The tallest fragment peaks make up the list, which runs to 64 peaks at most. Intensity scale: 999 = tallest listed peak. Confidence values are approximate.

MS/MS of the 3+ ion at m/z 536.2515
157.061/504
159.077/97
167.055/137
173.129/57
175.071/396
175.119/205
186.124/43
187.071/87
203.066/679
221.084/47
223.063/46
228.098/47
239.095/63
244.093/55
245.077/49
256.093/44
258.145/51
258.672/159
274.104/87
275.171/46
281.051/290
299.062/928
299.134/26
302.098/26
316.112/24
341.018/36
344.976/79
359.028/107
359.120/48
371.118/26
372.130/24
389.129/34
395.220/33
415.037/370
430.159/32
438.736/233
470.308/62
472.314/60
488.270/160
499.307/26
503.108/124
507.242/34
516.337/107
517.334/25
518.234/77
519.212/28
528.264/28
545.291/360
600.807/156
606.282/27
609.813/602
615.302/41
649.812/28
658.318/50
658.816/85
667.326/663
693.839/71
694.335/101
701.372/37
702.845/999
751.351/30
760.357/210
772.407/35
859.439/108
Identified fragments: y1 +R at 175.119, y3 +K[Carbamidomethyl]R at 516.337, y3++ at 258.672, y6++ +ASD at 395.220, y7++ +S at 438.736, y8++ +V at 488.270, y9++ +N at 545.291, y10++ +E at 609.813, y11++ +D at 667.326, y12++ +A at 702.845, y13++ +D at 760.357, y13+++ at 507.242, b2 +SD at 203.066, b3 +A at 274.104, b4 +D at 389.129, y3-NH3 at 499.307, y5-NH3 at 701.372, y6-NH3 at 772.407, y7-NH3 at 859.439, y10-H2O++ at 600.807, y11-H2O++ at 658.318, y11-NH3++ at 658.816, y12-H2O++ at 693.839, y12-NH3++ at 694.335, y13-H2O++ at 751.351, b3-H2O at 256.093, b4-H2O at 371.118, a2 at 175.071, internal-SA at 159.077, internal-DA at 187.071, internal-EN at 244.093, internal-DE at 245.077, internal-VSA at 258.145, internal-DAD at 302.098, internal-ADE at 316.112, internal-DEN at 359.120, internal-ADEN at 430.159
ID: SDADENVSASDK[Carbamidomethyl]RR
Confidence: 0.75
Alternative assignments: -

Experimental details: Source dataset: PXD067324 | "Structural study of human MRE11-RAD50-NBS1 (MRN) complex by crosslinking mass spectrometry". The biological material was derived from Homo sapiens. Crosslinking mass spectrometry of purified recombinant human MRE11-RAD50-NBS1 (MRN) complex bound to DNA in the presence of ATM, to support cryo-EM structural models of DNA end sensing. One crosslinked gel sample was injected twice with two stepped collision energy settings. Sample details: material: purified recombinant MRN complex with ATM and DNA; strain: Expi293F (expression host); treatment: BS3 crosslinking with 80 bp dsDNA, ATP and ATM; extract: in-gel trypsin digest. Enzyme: trypsin. Which instrument? Orbitrap Exploris 480. The software merged each recognised isotope cluster into one peak at charge 1.